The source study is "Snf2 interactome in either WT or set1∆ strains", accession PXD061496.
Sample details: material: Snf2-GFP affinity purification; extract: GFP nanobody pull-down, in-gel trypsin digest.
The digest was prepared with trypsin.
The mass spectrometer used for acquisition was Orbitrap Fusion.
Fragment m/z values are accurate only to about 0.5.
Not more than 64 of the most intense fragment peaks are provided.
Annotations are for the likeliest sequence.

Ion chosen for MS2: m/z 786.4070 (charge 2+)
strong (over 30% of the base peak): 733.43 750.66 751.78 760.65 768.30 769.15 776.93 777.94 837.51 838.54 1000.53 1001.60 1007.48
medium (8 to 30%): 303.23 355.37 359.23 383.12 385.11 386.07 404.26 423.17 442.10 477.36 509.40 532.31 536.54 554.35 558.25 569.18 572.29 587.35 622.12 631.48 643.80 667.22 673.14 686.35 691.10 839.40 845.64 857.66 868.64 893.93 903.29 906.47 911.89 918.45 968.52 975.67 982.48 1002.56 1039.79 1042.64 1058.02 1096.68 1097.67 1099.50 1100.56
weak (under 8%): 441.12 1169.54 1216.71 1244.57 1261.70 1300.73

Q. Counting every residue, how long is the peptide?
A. It contains 16 residues.

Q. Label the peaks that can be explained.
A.
y3 303.23
b4 386.07
y4 404.26
y6 532.31
b6-H2O 554.35
b6 572.29
y14^2 686.35
p-H2O^2 776.93
y9 837.51
y9 isotope 838.54
y10-H2O 982.48
y10 1000.53
y10 isotope 1001.60
y11 1099.50
y11 isotope 1100.56
y12-NH3 1169.54
y13 1300.73

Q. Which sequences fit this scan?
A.
1. ISANSVYGFTGATVGK, probability 99%

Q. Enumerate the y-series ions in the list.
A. y3, y4, y6, y9, y10, y11, y13 and y14.

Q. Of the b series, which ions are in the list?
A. b4 and b6.

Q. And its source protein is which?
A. DNA polymerase delta catalytic subunit (POL3, P15436), residues 702 to 717.